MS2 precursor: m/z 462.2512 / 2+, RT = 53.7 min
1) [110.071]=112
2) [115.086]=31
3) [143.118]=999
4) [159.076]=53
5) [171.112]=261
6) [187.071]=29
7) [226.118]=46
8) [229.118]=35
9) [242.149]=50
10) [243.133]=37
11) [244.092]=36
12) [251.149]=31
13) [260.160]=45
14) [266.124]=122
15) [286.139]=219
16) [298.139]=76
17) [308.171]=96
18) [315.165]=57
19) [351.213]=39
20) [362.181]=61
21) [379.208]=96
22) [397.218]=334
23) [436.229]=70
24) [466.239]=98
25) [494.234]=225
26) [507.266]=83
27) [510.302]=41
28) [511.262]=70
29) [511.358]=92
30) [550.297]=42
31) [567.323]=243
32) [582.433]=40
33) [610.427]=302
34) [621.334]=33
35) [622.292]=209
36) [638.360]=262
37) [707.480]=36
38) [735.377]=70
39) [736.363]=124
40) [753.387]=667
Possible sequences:
- GLDAGLHQL: 0.99
Modifications: none
Molecular formula: C40H66N12O13
Calculated monoisotopic mass: 922.4872 Da
Error: +0.7 ppm
Share of listed intensity explained: 74%
Bonds covered: 6 of 8
Order taken from the database: G1-L2, Q8-L9
Matched peaks: immonium H = 110.071 | a2 = 143.118 | int(DA-CO) = 159.076 | b2 = 171.112 | int(DA) = 187.071 | int(LD) = 229.118 | y2-H2O = 242.149 | y2-NH3 = 243.133 | int(DAG) = 244.092 | int(LH) = 251.149 | y2 = 260.160 | int(HQ) = 266.124 | b3 = 286.139 | int(GLH) = 308.171 | y3-H2O = 379.208 | y3 = 397.218 | int(GLHQ) = 436.229 | y4 = 510.302 | y5-NH3 = 550.297 | y5 = 567.323 | y6-NH3 = 621.334 | y6 = 638.360 | y7-H2O = 735.377 | y7-NH3 = 736.363 | y7 = 753.387
Probable second peptide in the scan: GLLKVVPQA, 2+, precursor 462.80. Ions: y3 = 315.165 | b5 = 511.358 | b6 = 610.427 | b7 = 707.480

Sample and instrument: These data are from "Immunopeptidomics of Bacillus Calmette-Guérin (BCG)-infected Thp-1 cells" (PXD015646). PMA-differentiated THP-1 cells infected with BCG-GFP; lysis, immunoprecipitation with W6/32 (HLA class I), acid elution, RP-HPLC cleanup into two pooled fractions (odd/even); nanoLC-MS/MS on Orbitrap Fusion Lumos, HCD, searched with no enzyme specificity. These are peptides measured without any protease digest. Spectra from Orbitrap Fusion Lumos.